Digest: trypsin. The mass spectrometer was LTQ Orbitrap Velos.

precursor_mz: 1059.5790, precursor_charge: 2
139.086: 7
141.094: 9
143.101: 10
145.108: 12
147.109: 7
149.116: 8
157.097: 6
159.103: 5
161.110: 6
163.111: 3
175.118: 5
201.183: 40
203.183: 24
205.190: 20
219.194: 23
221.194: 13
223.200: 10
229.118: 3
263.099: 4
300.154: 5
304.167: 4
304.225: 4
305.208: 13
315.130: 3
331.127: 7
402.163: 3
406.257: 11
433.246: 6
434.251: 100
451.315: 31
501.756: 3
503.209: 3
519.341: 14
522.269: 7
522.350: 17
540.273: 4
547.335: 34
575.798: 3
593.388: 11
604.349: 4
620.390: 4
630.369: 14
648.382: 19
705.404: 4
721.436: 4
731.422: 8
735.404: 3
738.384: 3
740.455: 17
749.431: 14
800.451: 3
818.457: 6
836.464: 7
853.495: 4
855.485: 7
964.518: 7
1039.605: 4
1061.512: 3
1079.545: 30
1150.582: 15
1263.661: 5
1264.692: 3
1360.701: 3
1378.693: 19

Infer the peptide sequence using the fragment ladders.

Taking the precursor at m/z 1059.5790 with its charge of 2+, we get a neutral mass of 2117.143 Da.

y series from the C-terminal end, starting value H2O + H+ (19.018):
y1 451.315: +432.297 = K(+304.21)
y2 522.350: +71.035 = A
y3 593.388: +71.038 = A
y4 740.455: +147.067 = F
y5 855.485: +115.030 = D
y7 1039.605: +184.120 = a gap consistent with A + L/I
From the last y ion up to MH+: 1078.55 = an open gap

Take a proton (1.007) as the start and read the b series from the N-terminus:
b1 434.251: +433.244 = E with the terminal +304.21
b2 547.335: +113.084 = L/I
b3 648.382: +101.047 = T
b4 749.431: +101.049 = T
b5 836.464: +87.033 = S
b6 964.518: +128.054 = Q
b7 1079.545: +115.027 = D
b8 1150.582: +71.037 = A
b9 1263.661: +113.079 = L/I
b10 1378.693: +115.032 = D

The peptide matched here is [iTRAQ8plex]-ELTTSQDALDFAAK[iTRAQ8plex]; its mass is calculated as 2117.147 Da. The ladders do not distinguish L from I.

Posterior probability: 99%
Peak labels: y1 451.315, y2 522.350, y3 593.388, y4 740.455, y5 855.485, y7 1039.605, b1 434.251, b2 547.335, b3 648.382, b4 749.431, b5 836.464, b6 964.518, b7 1079.545, b8 1150.582, b9 1263.661, b10 1378.693, b3-H2O 630.369, b4-H2O 731.422, b5-H2O 818.457, a1 406.257, a2 519.341, a3 620.390, a4 721.436, int LD 229.118, int DF 263.099, int DAL 300.154, int QDA 315.130, cleaved tag 305.208